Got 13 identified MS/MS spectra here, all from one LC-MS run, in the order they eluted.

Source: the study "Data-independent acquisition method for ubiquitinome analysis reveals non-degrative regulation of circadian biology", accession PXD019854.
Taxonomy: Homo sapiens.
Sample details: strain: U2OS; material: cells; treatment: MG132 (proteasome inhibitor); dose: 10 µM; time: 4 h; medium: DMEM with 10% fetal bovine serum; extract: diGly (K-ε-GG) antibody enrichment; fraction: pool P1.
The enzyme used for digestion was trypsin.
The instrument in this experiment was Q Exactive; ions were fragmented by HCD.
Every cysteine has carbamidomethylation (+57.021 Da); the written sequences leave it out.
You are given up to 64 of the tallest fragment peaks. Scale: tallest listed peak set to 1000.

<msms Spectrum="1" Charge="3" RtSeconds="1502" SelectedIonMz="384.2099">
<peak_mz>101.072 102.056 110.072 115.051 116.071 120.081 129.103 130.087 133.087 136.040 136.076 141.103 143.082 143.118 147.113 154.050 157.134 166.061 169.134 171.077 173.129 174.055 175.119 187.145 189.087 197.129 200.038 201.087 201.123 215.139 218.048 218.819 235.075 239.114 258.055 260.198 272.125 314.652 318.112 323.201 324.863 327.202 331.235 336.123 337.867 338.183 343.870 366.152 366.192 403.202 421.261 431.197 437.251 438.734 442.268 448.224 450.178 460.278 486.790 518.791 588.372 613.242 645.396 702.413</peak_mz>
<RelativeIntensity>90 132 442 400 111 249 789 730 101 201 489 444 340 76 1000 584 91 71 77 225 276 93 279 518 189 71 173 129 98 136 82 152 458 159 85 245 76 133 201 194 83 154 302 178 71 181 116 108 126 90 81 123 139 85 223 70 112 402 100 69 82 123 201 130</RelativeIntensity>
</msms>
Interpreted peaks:
147.113: y1
260.198: y2
331.235: y3
460.278: y4
702.413: y5
235.075: b2
336.123: b3
129.103: y1-H2O
130.087: y1-NH3
442.268: y4-H2O
171.077: b2-CH4SO
272.125: b3-CH4SO
318.112: b3-H2O
431.197: b4-H2O
102.056: Imm-E
Proposed peptide: SM(ox)TLK(gg)EAIK
Estimated confidence: 99%
Also possible: none in contention
Calculated mass: 1149.6064 Da
Explained intensity: 38%
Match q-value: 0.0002
Probable second peptide in the scan: HTVVVYCDR (3+, m/z 383.52): y1 175.119, b2 239.114, b3 338.183, b4 437.251, y3 450.178, y4 613.242

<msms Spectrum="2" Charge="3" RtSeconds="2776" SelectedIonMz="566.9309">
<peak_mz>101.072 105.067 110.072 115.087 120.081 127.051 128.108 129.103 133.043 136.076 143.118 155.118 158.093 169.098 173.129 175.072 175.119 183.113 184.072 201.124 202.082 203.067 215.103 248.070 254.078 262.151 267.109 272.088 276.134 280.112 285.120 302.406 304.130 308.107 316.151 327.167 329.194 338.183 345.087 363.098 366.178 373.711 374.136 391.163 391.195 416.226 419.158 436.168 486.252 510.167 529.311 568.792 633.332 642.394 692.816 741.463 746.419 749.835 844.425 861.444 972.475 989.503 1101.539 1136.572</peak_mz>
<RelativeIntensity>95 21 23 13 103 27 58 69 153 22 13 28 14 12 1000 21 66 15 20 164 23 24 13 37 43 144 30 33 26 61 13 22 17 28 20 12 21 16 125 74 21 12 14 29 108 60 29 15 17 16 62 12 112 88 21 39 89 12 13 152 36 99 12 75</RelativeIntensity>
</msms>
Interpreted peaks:
175.119: y1
262.151: y2
391.195: y3
633.332: y4
746.419: y5
373.711: y5²⁺
861.444: y6
989.503: y7
1136.572: y8
568.792: y8²⁺
749.835: y11²⁺
201.124: b2
316.151: b3
158.093: y1-NH3
844.425: y6-NH3
972.475: y7-NH3
486.252: y7-H2O²⁺
183.113: b2-H2O
173.129: a2
175.072: internal DS-CO
203.067: internal DS
215.103: internal VD
248.070: internal SC
276.134: internal FQ
280.112: internal CF-CO
308.107: internal CF
345.087: internal DSC-H2O
363.098: internal DSC
391.163: internal FQD
436.168: internal CFQ
510.167: internal DSCF
101.072: Imm-Q
120.081: Imm-F
133.043: Imm-C(cam)
Proposed peptide: TVDSCFQDLK(gg)ESR
Estimated confidence: 99%
Also possible: none in contention
Calculated mass: 1697.7679 Da
Explained intensity: 77%
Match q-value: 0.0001

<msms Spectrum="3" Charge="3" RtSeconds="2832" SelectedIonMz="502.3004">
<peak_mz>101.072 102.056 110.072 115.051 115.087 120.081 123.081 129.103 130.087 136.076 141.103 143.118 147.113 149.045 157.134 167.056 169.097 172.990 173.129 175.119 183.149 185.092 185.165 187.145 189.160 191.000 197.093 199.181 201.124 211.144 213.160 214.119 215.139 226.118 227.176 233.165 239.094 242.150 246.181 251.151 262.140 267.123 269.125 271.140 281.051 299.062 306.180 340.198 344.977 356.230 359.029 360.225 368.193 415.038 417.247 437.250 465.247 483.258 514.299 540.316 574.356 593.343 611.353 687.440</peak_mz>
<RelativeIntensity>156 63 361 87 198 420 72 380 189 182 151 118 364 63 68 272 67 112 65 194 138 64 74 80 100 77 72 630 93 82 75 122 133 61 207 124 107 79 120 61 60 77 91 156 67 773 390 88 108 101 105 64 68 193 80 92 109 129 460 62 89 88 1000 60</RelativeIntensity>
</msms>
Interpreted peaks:
147.113: y1
246.181: y2
360.225: y3
417.247: y4
514.299: y5
611.353: y6
306.180: y6²⁺
227.176: b2
129.103: y1-H2O
130.087: y1-NH3
199.181: a2
269.125: internal PGN
271.140: internal GNV
368.193: internal PGNV
465.247: internal PPGNV
540.316: internal K(gg)SPL
101.072: Imm-Q
Proposed peptide: ILQK(gg)SPLPPGNVK
Estimated confidence: 99%
Also possible: none in contention
Calculated mass: 1503.8773 Da
Explained intensity: 43%
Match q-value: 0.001

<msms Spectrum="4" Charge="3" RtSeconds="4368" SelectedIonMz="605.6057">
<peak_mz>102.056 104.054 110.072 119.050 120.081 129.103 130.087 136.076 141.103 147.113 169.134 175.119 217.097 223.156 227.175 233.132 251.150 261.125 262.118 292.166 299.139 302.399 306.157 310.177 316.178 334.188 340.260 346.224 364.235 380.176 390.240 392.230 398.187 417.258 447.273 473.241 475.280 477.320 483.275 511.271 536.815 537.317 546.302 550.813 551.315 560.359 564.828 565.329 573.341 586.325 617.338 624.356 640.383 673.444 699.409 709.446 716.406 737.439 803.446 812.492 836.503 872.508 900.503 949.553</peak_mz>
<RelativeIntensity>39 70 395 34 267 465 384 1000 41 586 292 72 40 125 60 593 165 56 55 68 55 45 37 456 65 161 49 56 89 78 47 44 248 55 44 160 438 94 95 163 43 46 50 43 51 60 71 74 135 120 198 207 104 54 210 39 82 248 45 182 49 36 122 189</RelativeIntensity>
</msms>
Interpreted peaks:
175.119: y1
417.258: y2
546.302: y3
617.338: y4
716.406: y5
262.118: b2
102.056: Imm-E
104.054: Imm-M
120.081: Imm-F
Proposed peptide: FNADEFEDMVAEK(gg)R
Estimated confidence: 90%
Also possible: none in contention
Calculated mass: 1813.7941 Da
Explained intensity: 9%
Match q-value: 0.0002
Probable second peptide in the scan: M(ox)IHILLYYK (2+, m/z 605.34): y1 147.113, b2 261.125, y2 310.177, b3 398.187, y3 473.241, b4 511.271, y4 586.325, b5 624.356, y5 699.409, b6 737.439, y6 812.492, b7 900.503, y7 949.553

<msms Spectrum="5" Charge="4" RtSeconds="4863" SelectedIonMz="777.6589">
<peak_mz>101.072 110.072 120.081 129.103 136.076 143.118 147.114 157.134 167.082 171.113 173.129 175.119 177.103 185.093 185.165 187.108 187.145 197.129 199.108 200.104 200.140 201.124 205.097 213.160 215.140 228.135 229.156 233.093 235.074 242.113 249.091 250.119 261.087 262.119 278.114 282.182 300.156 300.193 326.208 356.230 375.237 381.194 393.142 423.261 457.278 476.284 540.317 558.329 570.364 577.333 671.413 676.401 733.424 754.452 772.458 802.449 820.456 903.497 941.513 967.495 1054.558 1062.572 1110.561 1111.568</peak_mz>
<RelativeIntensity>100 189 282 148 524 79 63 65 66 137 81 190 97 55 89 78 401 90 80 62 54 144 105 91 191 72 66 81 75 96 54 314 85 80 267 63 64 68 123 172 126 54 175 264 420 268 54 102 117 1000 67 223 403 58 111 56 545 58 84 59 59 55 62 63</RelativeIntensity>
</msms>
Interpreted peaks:
175.119: y1
375.237: y3
476.284: y4
577.333: y5
676.401: y6
733.424: y7
820.456: y8
967.495: y9
215.140: b2
457.278: b3
570.364: b4
671.413: b5
772.458: b6
941.513: b16²⁺
802.449: y8-H2O
903.497: y9-CH4SO
197.129: b2-H2O
754.452: b6-H2O
187.145: a2
171.113: internal TP-CO
173.129: internal VT-CO
185.165: internal LV-CO
187.108: internal VS
199.108: internal TP
200.140: internal LN-CO
201.124: internal VT
213.160: internal LV
228.135: internal LN
235.074: internal M(ox)S
249.091: internal TM(ox)
282.182: internal LVS-H2O
300.156: internal TTP
300.193: internal LVS
356.230: internal LK(gg)
558.329: internal K(gg)LTT
110.072: Imm-H
136.076: Imm-Y
Proposed peptide: TLK(gg)LTTPTYGDLNHLVSATM(ox)SGVTTSLR
Estimated confidence: 99%
Also possible: none in contention
Calculated mass: 3106.5969 Da
Explained intensity: 69%
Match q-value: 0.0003

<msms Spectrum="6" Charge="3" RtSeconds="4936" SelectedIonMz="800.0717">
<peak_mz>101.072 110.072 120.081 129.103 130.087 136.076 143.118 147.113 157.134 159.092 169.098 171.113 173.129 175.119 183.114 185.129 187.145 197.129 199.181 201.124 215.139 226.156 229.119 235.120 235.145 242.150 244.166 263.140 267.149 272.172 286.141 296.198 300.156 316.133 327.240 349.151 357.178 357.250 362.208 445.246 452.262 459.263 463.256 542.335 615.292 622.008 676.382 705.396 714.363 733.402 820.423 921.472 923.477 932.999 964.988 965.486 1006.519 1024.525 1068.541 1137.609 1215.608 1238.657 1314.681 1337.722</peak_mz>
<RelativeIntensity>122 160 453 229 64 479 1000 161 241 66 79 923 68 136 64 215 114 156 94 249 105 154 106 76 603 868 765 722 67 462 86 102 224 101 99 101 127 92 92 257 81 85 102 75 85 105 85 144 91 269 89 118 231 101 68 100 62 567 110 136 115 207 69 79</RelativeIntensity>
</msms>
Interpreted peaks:
147.113: y1
244.166: y2
357.250: y3
542.335: y5
705.396: y6
820.423: y7
921.472: y8
1068.541: y9
1215.608: y10
1314.681: y11
964.988: y16²⁺
171.113: b2
242.150: b3
129.103: y1-H2O
130.087: y1-NH3
226.156: y2-H2O
143.118: a2
157.134: internal IA-CO
169.098: internal PA
185.129: internal IA
201.124: internal LD-CO
229.119: internal LD
300.156: internal ALD
316.133: internal PAM(ox)
349.151: internal YGQ
615.292: internal PAM(ox)GK(gg)
714.363: internal PAM(ox)GK(gg)V
101.072: Imm-Q
120.081: Imm-F
136.076: Imm-Y
965.486: y16²⁺ 13C
Proposed peptide: GIALDPAM(ox)GK(gg)VFFTDYGQIPK
Estimated confidence: 90%
Also possible: none in contention
Calculated mass: 2397.2039 Da
Explained intensity: 57%
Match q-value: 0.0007

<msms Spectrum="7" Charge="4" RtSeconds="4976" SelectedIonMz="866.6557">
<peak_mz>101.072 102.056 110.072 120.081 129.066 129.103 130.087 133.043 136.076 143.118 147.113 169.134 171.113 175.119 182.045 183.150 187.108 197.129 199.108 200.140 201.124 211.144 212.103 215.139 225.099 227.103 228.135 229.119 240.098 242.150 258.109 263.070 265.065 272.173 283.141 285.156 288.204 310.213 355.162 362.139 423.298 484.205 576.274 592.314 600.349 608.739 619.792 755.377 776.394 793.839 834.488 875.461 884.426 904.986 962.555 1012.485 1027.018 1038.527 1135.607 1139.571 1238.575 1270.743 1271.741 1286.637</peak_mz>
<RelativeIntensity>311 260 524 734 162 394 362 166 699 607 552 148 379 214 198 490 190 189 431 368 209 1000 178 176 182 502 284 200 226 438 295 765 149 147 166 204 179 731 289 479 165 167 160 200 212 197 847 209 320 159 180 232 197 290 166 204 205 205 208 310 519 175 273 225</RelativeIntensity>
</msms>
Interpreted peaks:
147.113: y1
592.314: y5
755.377: y6
884.426: y7
1012.485: y8
1238.575: y10
619.792: y10²⁺
187.108: b2
793.839: b12²⁺
129.103: y1-H2O
130.087: y1-NH3
355.162: internal PEQ
484.205: internal PEQE
101.072: Imm-Q
102.056: Imm-E
133.043: Imm-C(cam)
136.076: Imm-Y
Proposed peptide: VSDYEM(ox)K(gg)LM(ox)DLDVEQLGIPEQEYSCVVK
Estimated confidence: 90%
Also possible: none in contention
Calculated mass: 3462.5881 Da
Explained intensity: 28%
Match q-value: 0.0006

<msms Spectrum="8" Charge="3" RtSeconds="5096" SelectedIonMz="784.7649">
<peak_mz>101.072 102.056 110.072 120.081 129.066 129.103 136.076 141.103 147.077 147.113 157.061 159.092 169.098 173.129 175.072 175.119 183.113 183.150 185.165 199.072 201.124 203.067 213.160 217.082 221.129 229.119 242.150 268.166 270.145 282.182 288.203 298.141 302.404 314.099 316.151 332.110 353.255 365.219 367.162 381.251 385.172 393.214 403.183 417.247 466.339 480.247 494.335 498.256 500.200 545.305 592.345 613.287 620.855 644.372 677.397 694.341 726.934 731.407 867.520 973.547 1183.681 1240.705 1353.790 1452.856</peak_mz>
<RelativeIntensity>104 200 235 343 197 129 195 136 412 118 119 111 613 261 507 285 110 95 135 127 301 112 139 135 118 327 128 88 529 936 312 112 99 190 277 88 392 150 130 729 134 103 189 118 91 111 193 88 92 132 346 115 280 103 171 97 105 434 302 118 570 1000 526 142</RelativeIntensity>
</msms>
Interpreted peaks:
175.119: y1
288.203: y2
417.247: y3
545.305: y4
644.372: y5
731.407: y6
973.547: y7
1183.681: y9
592.345: y9²⁺
1240.705: y10
620.855: y10²⁺
1353.790: y11
677.397: y11²⁺
1452.856: y12
726.934: y12²⁺
867.520: y15²⁺
175.072: b2
403.183: b4
157.061: b2-H2O
270.145: b3-H2O
385.172: b4-H2O
147.077: a2
141.103: internal PA-CO
169.098: internal PA
173.129: internal SI-CO
183.113: internal SI-H2O
185.165: internal LV-CO
199.072: internal SE-H2O
201.124: internal SI
203.067: internal DS
213.160: internal LV
217.082: internal SE
229.119: internal ID
268.166: internal LGP
282.182: internal PAL
298.141: internal EPA
314.099: internal DSE-H2O
316.151: internal SID
332.110: internal DSE
381.251: internal PALV
494.335: internal PALVL
101.072: Imm-Q
102.056: Imm-E
Proposed peptide: SSIDSEPALVLGPLK(gg)SVQELR
Estimated confidence: 99%
Also possible: none in contention
Calculated mass: 2351.2696 Da
Explained intensity: 79%
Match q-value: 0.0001

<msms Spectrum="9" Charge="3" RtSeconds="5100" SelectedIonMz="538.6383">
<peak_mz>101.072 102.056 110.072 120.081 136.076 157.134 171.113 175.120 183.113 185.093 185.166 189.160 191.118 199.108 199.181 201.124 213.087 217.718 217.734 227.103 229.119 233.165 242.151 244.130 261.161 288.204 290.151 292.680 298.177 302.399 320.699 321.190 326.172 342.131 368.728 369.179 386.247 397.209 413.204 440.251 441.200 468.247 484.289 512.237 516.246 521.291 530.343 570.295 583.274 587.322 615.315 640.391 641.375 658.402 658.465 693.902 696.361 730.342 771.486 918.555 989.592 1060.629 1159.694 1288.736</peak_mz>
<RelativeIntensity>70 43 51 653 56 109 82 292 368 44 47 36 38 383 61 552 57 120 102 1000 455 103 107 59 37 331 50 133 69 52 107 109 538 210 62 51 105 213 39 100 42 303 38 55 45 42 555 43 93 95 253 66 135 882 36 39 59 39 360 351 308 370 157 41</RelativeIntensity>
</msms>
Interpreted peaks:
175.120: y1
288.204: y2
530.343: y3
658.402: y4
771.486: y5
386.247: y5²⁺
918.555: y6
989.592: y7
1060.629: y8
1159.694: y9
1288.736: y10
229.119: b2
326.172: b3
696.361: b7
640.391: y4-H2O
641.375: y4-NH3
321.190: y4-NH3²⁺
201.124: a2
298.177: a3
171.113: internal VA
185.093: internal DP-CO
199.108: internal PE-CO
213.087: internal DP
227.103: internal PE
233.165: internal FL-CO
242.151: internal LQ
261.161: internal FL
290.151: internal AAF
342.131: internal DPE
397.209: internal PEVA
441.200: internal DPEV
468.247: internal PEVAA
484.289: internal LQK(gg)
615.315: internal PEVAAF
101.072: Imm-Q
102.056: Imm-E
120.081: Imm-F
Proposed peptide: IDPEVAAFLQK(gg)LR
Estimated confidence: 99%
Also possible: none in contention
Calculated mass: 1612.8937 Da
Explained intensity: 82%
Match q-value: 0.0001

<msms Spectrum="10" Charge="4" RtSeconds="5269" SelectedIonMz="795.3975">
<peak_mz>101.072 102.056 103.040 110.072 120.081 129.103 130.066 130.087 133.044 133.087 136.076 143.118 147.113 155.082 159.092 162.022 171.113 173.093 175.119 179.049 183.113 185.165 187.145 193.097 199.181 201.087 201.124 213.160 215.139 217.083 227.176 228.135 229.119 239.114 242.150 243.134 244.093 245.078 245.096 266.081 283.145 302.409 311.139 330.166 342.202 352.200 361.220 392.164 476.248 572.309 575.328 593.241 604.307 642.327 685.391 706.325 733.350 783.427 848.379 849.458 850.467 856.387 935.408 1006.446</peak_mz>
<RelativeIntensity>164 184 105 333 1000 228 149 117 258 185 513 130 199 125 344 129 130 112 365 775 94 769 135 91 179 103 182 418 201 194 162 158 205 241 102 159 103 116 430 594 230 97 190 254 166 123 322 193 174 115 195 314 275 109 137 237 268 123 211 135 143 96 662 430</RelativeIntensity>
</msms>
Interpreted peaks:
175.119: y1
361.220: y3
476.248: y4
604.307: y5
733.350: y6
848.379: y7
935.408: y8
1006.446: y9
856.387: y15²⁺
213.160: b2
342.202: b3
783.427: b7
185.165: a2
330.166: internal SEI
392.164: internal PM(ox)F
572.309: internal K(gg)SEI
593.241: internal PM(ox)FSN
706.325: internal PM(ox)FSNL
101.072: Imm-Q
102.056: Imm-E
120.081: Imm-F
Proposed peptide: VLELDNVK(gg)SEIIPM(ox)FSNLASDEQDSVR
Estimated confidence: 90%
Also possible: none in contention
Calculated mass: 3177.5500 Da
Explained intensity: 44%
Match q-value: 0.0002

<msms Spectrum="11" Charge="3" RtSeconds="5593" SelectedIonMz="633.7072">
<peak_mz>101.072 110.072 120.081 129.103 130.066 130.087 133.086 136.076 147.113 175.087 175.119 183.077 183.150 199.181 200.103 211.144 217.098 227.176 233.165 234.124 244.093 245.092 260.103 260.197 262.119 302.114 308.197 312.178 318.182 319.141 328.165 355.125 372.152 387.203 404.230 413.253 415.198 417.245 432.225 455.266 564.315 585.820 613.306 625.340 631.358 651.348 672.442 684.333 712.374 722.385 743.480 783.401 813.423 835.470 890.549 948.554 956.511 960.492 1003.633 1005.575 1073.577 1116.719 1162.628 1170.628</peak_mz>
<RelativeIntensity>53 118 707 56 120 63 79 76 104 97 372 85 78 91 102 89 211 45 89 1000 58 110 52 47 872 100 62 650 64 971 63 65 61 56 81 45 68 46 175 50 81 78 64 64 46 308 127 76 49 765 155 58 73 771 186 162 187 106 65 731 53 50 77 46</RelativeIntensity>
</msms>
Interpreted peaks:
147.113: y1
260.197: y2
672.442: y5
743.480: y6
890.549: y7
1003.633: y8
1116.719: y9
200.103: b2
328.165: b3
684.333: b6
783.401: b7
129.103: y1-H2O
130.087: y1-NH3
183.077: b2-NH3
101.072: Imm-Q
120.081: Imm-F
Proposed peptide: AQQDQLVLIFAGK(gg)ILK
Estimated confidence: 99%
Also possible: none in contention
Calculated mass: 1898.0989 Da
Explained intensity: 17%
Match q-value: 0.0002
Probable second peptide in the scan: NFGLIASFLER (2+, m/z 633.85): y1 175.119, b2 262.119, b3 319.141, y3 417.245, b4 432.225, y4 564.315, y5 651.348, y6 722.385, y7 835.470, y8 948.554, y9 1005.575

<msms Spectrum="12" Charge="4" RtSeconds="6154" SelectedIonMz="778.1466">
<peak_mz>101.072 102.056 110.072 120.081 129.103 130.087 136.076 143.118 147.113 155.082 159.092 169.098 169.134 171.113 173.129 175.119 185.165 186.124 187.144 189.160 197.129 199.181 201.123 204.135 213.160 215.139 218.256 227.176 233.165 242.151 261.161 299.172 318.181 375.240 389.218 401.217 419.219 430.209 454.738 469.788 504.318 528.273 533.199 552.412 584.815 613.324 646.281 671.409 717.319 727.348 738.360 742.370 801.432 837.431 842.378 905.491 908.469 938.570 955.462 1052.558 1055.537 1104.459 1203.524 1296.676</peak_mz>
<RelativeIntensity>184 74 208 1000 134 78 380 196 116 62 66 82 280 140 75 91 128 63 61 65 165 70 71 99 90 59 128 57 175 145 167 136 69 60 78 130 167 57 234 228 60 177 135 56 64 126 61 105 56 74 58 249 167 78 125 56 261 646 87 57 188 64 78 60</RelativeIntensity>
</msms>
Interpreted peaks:
147.113: y1
204.135: y2
401.217: y7²⁺
171.113: b2
299.172: b3
801.432: b7
129.103: y1-H2O
130.087: y1-NH3
186.124: y2-H2O
143.118: a2
389.218: internal QIF
101.072: Imm-Q
102.056: Imm-E
120.081: Imm-F
136.076: Imm-Y
159.092: Imm-W
Proposed peptide: GIQIFQNLDEEK(gg)QLLYDFPWTNVGK
Estimated confidence: 90%
Also possible: none in contention
Calculated mass: 3108.5557 Da
Explained intensity: 34%
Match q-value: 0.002

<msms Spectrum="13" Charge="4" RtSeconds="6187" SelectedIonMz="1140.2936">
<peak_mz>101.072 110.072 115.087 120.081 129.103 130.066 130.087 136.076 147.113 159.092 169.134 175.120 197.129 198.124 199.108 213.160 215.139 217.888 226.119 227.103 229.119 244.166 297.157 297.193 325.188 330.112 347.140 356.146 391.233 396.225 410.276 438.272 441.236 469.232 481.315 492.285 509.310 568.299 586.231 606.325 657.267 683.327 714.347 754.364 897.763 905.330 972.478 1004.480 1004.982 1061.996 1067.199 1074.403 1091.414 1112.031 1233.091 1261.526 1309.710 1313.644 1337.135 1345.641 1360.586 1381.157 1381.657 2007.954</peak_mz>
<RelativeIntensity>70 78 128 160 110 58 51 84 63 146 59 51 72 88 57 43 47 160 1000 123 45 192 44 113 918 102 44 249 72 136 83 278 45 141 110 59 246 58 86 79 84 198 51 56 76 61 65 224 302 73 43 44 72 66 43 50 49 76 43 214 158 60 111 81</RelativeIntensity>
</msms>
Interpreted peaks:
147.113: y1
244.166: y2
391.233: y3
606.325: y5
2007.954: y17
1004.480: y17²⁺
1061.996: y18²⁺
1345.641: y23²⁺
1381.157: y24²⁺
905.330: b8
1091.414: b9
1261.526: b11
1360.586: b12
129.103: y1-H2O
130.087: y1-NH3
972.478: y17-CH4SO²⁺
1313.644: y23-CH4SO²⁺
1337.135: y23-NH3²⁺
330.112: b3-H2O
586.231: b5-H2O
657.267: b6-H2O
325.188: internal VPQ
347.140: internal AM(ox)Q
356.146: internal PEE
438.272: internal PQVI
469.232: internal PEEI
509.310: internal PQVIA
568.299: internal PEEIV
683.327: internal PEEIVD
101.072: Imm-Q
110.072: Imm-H
120.081: Imm-F
136.076: Imm-Y
159.092: Imm-W
1004.982: y17²⁺ 13C
1381.657: y24²⁺ 13C
Proposed peptide: EAM(ox)QQADDWLGVPQVIAPEEIVDPNVDEHSVM(ox)TYLSQFPK
Estimated confidence: 90%
Also possible: none in contention
Calculated mass: 4557.1356 Da
Explained intensity: 63%
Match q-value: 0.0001